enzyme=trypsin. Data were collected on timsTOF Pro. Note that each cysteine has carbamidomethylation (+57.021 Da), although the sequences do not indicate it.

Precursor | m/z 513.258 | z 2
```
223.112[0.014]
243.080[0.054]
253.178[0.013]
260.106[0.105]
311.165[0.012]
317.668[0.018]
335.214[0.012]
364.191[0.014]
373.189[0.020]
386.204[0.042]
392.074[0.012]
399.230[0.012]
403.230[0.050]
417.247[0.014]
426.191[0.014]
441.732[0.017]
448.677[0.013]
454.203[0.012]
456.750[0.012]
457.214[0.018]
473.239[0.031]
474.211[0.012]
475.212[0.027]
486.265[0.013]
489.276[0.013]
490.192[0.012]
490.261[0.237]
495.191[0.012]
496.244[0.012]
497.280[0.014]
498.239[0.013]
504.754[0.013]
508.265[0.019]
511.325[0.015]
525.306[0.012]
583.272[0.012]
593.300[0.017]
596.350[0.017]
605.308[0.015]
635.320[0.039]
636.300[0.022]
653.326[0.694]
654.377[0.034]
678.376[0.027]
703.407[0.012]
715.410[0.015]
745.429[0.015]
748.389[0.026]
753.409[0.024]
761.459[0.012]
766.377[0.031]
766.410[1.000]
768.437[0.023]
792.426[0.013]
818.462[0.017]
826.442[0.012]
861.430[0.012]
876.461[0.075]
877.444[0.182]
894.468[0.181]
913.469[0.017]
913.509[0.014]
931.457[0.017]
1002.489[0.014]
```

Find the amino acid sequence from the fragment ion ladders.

The 2+ precursor at m/z 513.258 corresponds to a neutral mass of 1024.501 Da.

From a start of water plus a proton (19.018), the y ions read from the C-terminal end:
y? 403.230: +384.212 = residues not identified by this step
y? 490.261: +87.031 = S
y? 653.326: +163.065 = Y
y? 766.410: +113.084 = L/I
y? 894.468: +128.058 = Q
Step from the last y ion to MH+: 131.04 = M

b-ion series, N-terminus onward, starting at 1.007 (a proton):
b2 260.106: +259.099 = a gap that may be C(+57.02) + V, or M + Q (this step gives no order)
b3 373.189: +113.083 = L/I

So far the sequence reads MQLYS(384.212 Da), with masses in place of the unread parts. Read L as L or I.

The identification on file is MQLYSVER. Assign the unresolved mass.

VER weighs 384.212, for the gap of 384.212.
Total: 1024.501 Da calculated, 1024.501 Da from the precursor.

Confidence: firm
Interpreted peaks: 766.410 [y6], 653.326 [y5], 490.261 [y4], 877.444 [y7-NH3], 894.468 [y7], 260.106 [b2], 876.461 [y7-H2O], 243.080 [b2-NH3], 403.230 [y3], 386.204 [y3-NH3], 635.320 [y5-H2O], 473.239 [y4-NH3], 636.300 [y5-NH3], 373.189 [b3]